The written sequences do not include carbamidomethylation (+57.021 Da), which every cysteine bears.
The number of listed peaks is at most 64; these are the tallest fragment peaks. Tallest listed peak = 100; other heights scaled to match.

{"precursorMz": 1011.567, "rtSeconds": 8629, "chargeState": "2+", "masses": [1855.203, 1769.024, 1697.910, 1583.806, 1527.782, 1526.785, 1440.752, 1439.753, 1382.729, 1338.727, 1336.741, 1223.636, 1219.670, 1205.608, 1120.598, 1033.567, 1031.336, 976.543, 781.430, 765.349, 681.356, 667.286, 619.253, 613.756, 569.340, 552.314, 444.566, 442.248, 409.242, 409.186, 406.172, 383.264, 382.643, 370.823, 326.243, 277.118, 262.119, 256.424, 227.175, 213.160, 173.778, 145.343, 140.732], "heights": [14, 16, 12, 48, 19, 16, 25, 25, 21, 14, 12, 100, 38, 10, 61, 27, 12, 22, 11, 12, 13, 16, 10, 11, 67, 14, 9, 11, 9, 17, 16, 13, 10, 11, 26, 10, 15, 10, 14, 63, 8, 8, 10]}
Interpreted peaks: 552.314 y4, 681.356 y5 +E, 976.543 y8 +PVV, 1033.567 y9 +G, 1120.598 y10 +S, 1219.670 y11 +V, 1382.729 y12 +Y, 1439.753 y13 +G, 1526.785 y14 +S, 1583.806 y15 +G, 213.160 b2 +VL, 326.243 b3 +L, 227.175 internal LL, 1440.752 y13 iso1, 1527.782 y14 iso1
Peptide call: VLLLGSGYVSGPVVEYLTR
Probability correct: 99%
Elemental formula: C94H152N22O27
Explained intensity: 48%
Cleavages seen: 12 of 18
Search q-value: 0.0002
Organism: Sparus aurata
Observed mass: 2021.119 Da
Residues the ladder does not order: V1-L2, P12-V14, Y16-R19

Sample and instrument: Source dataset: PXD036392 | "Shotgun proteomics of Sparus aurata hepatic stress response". The specimen is from Sparus aurata. Sample details: material: liver; trial: hypoxia; time: 48 h. The sample was digested using trypsin. Acquired on Q Exactive.